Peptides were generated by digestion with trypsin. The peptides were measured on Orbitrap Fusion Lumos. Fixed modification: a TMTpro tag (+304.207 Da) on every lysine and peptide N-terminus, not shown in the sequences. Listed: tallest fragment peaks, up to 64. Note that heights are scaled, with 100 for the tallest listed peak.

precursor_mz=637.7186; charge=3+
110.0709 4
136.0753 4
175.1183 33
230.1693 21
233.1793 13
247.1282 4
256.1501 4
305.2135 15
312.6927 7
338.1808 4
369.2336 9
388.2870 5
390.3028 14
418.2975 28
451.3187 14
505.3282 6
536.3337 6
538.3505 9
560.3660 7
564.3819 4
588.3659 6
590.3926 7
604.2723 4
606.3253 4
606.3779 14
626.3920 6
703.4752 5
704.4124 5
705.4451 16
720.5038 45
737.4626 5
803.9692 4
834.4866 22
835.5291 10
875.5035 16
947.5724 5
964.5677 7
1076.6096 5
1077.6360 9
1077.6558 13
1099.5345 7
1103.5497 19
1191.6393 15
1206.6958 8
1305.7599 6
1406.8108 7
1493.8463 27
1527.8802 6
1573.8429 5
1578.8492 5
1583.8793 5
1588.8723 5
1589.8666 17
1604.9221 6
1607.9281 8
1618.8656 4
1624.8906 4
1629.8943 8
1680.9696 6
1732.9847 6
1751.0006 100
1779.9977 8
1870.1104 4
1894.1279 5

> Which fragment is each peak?
175.1183  y1
720.5038  y3
835.5291  y4
964.5677  y5
1077.6558  y6
1206.6958  y7
1305.7599  y8
1406.8108  y9
1493.8463  y10
418.2975  b1
505.3282  b2
606.3779  b3
705.4451  b4
834.4866  b5
947.5724  b6
1076.6096  b7
1191.6393  b8
590.3926  y2-NH3
703.4752  y3-NH3
588.3659  b3-H2O
390.3028  a1
305.2135  tag ion

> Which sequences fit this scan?
ISTVELEDLKR
Posterior probability: 0.99

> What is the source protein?
Asporin (Aspn, Q99MQ4), residues 246 to 256.